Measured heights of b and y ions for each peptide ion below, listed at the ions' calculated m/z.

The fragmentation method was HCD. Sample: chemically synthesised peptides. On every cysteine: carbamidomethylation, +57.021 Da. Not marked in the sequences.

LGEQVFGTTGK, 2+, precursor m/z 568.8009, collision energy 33
147.113; I=15 (y1)
171.113; I=36 (b2)
204.134; I=17 (y2)
300.155; I=20 (b3)
305.182; I=21 (y3)
305.663; I=2 (y6++)
406.230; I=9 (y4)
419.227; I=3 (y8++)
428.214; I=18 (b4)
463.251; I=58 (y5)
527.282; I=7 (b5)
610.320; I=100 (y6)
674.351; I=3 (b6)
709.388; I=56 (y7)
837.446; I=31 (y8)
966.489; I=13 (y9)
1023.511; I=58 (y10)

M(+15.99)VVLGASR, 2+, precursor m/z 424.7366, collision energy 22
175.119; I=3 (y1)
247.111; I=46 (b2)
262.151; I=2 (y2)
301.685; I=2 (y6++)
333.188; I=4 (y3)
346.180; I=41 (b3)
390.210; I=46 (y4)
459.264; I=6 (b4)
503.294; I=69 (y5)
602.362; I=100 (y6)
701.430; I=8 (y7)

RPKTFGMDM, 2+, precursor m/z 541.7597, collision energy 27
150.058; I=13 (y1)
254.161; I=11 (b2)
265.085; I=29 (y2)
382.256; I=6 (b3)
396.126; I=2 (y3)
409.721; I=8 (b7++)
467.234; I=100 (b8++)
483.304; I=5 (b4)
600.216; I=3 (y5)
630.372; I=10 (b5)
687.394; I=10 (b6)
701.263; I=2 (y6)
818.434; I=28 (b7)
829.358; I=5 (y7)
926.411; I=3 (y8)
933.461; I=20 (b8)

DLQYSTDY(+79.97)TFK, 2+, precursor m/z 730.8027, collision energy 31
147.113; I=9 (y1)
229.118; I=48 (b2)
294.181; I=11 (y2)
357.177; I=41 (b3)
395.229; I=15 (y3)
427.670; I=3 (y6++)
471.186; I=4 (y7++)
520.240; I=7 (b4)
638.259; I=25 (y4)
753.286; I=25 (y5)
854.333; I=42 (y6)
941.365; I=100 (y7)
1104.429; I=95 (y8)

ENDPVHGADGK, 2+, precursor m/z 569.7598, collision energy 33
147.113; I=11 (y1)
204.134; I=100 (y2)
244.093; I=9 (b2)
292.643; I=6 (y6++)
319.161; I=12 (y3)
359.120; I=11 (b3)
390.704; I=59 (y8++)
447.220; I=48 (y5)
448.217; I=30 (y9++)
456.173; I=6 (b4)
505.239; I=10 (y10++)
584.279; I=59 (y6)
683.347; I=10 (y7)
692.300; I=11 (b6)
780.400; I=74 (y8)
895.427; I=15 (y9)
935.385; I=26 (b9)
992.407; I=6 (b10)

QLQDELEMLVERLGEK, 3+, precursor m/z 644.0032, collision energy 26
147.113; I=3 (y1)
242.150; I=14 (b2)
370.208; I=2 (b3)
415.740; I=4 (y7++)
472.282; I=4 (y8++)
537.802; I=12 (y9++)
602.324; I=21 (y10++)
658.866; I=38 (y11++)
723.387; I=26 (y12++)
731.405; I=5 (y6)
780.901; I=100 (y13++)
827.927; I=5 (b14++)
830.473; I=8 (y7)
844.930; I=66 (y14++)
856.405; I=2 (b7)
892.448; I=1 (b15++)
901.472; I=10 (y15++)
943.557; I=4 (y8)
1074.598; I=2 (y9)

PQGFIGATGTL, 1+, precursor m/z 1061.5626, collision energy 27
226.119; I=29 (b2)
283.140; I=27 (b3)
430.208; I=86 (b4)
519.277; I=18 (y6)
543.293; I=100 (b5)
600.314; I=25 (b6)
632.361; I=35 (y7)
671.351; I=61 (b7)
772.399; I=41 (b8)
829.420; I=27 (b9)
836.451; I=19 (y9)
930.468; I=31 (b10)
964.510; I=13 (y10)